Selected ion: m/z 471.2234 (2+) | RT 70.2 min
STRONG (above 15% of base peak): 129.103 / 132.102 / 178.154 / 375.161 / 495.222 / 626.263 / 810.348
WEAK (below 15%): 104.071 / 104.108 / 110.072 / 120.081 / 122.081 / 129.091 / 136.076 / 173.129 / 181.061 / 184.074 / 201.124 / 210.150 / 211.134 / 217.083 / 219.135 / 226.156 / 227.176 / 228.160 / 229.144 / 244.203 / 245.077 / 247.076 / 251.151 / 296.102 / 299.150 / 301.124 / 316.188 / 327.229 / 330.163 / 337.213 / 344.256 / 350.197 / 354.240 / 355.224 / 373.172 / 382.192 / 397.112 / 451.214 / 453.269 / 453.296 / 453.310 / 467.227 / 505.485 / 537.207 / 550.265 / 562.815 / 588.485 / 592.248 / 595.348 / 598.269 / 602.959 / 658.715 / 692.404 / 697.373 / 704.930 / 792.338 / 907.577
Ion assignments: 110.072 is imm(H) | 132.102 is y1 | 201.124 is y2-H2O | 217.083 is a2 | 219.135 is y2 | 245.077 is b2 | 316.188 is y3 | 330.163 is a3 | 382.192 is LHM internal | 467.227 is a4 | 495.222 is b4 | 598.269 is a5 | 626.263 is b5 | 697.373 is y6 | 792.338 is b7-H2O | 810.348 is b7
Peptide call: DELHMPSL [high]
PTMs: none; Error: -0.2 ppm; Share of listed intensity explained: 34%; Cleavages seen: 5 of 7; Protein's organism: Homo sapiens; Order taken from the database: D1-E2, L3-H4

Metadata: Taxon: Homo sapiens. Conditions of this sample: strain: HCT116; material: colon cancer cells. No protease step here; the peptides were measured undigested. The data come from Orbitrap Fusion Lumos.